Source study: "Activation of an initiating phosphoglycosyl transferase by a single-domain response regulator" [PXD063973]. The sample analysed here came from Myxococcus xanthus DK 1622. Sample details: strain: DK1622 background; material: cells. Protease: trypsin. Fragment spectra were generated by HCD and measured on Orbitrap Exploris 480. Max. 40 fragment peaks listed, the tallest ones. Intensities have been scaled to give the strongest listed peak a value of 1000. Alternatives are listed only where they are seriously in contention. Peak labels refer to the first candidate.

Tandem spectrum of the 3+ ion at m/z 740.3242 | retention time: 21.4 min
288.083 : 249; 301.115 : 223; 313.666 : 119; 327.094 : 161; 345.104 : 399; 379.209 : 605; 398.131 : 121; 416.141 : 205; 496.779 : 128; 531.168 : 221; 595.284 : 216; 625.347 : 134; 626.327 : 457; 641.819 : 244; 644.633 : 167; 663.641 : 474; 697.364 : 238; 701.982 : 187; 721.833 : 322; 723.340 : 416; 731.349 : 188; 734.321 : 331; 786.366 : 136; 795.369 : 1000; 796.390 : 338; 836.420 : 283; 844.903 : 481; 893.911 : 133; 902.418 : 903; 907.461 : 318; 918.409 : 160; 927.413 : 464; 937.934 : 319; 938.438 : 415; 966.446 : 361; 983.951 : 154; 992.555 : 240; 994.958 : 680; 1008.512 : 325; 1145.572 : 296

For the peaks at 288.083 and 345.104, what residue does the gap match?
The residue mass of glycine (G) is 57.021, which matches the gap of 57.021.

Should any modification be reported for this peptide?
Yes, report carbamidomethylation on C9.

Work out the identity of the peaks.
y_3 +GFR = 379.209; y_5 +TD = 595.284; y_6 +Q = 723.340; y_7 +I = 836.420; y_8 +A = 907.461; y_9 +T = 1008.512; y_10 +H = 1145.572; y_11²⁺ +H = 641.819; y_12²⁺ +C(+57.02) = 721.833; y_13²⁺ +F = 795.369; y_14²⁺ +V = 844.903; y_15²⁺ +D = 902.418; y_16²⁺ +A = 937.934; y_17²⁺ +G = 966.446; y_17³⁺ = 644.633; y_18²⁺ +G = 994.958; y_18³⁺ = 663.641; y_19³⁺ +D = 701.982; b_3 +DDG = 288.083; b_4 +G = 345.104; b_5 +A = 416.141; b_6 +D = 531.168; y_13-H2O²⁺ = 786.366; y_15-NH3²⁺ = 893.911; b_4-H2O = 327.094; b_5-H2O = 398.131; parent-H2O³⁺ = 734.321; DGGA internal = 301.115; y_16²⁺+i = 938.438

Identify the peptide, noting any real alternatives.
* DDGGADVFC(+57.02)HHTAIQTDGFR - very strong, 99%